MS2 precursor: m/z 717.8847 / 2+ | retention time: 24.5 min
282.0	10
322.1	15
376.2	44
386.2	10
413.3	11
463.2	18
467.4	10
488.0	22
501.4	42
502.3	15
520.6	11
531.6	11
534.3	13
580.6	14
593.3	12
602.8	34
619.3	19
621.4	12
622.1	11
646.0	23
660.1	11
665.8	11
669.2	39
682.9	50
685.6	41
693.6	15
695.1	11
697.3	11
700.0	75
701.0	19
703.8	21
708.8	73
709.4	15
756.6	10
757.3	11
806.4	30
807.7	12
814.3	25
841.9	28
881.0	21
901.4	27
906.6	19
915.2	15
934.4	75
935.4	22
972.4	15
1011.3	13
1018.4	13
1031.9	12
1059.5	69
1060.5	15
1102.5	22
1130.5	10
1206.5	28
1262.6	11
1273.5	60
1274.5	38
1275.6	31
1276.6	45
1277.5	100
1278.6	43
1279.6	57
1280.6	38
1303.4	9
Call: (tmtpro)-ASASGQQPAASR - near certain, 99%
Formula: C52[13C]7H100N18[15N]2O21
Calculated mass: 1433.7547 Da
From protein: Trinucleotide repeat-containing gene 6C protein (TNRC6C, Q9HCJ0)
Protein positions: 63-74
Protein's organism: Homo sapiens
Identified fragments: b7 at 934.4, precursor-H2O²⁺ at 708.8, y11 at 1059.5, b1 at 376.2, y5 at 501.4, b6 at 806.4, y9 at 901.4, y8 at 814.3, b7 M+1 at 935.4, b9 at 1102.5, b2 at 463.2, y10 at 972.4, y11 M+1 at 1060.5, y5 M+1 at 502.3, b3 at 534.3, a4 at 593.3, b4 at 621.4, y7 at 757.3, y4-H2O at 386.2

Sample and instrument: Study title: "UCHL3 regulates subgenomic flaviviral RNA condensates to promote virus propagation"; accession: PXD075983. organism=Homo sapiens. The sample: strain: HEK293; material: streptavidin pulldown of cell lysate; extract: biotinylated proteins (BASU proximity labelling, streptavidin enrichment); mixed conditions: ZIKV sfRNA-BoxB or control RNA motif, Zika virus or mock infection. Proteins were digested with trypsin. Which instrument and fragmentation? Q Exactive HF and CID. Fragment masses are of low resolution, good to about 0.5 m/z.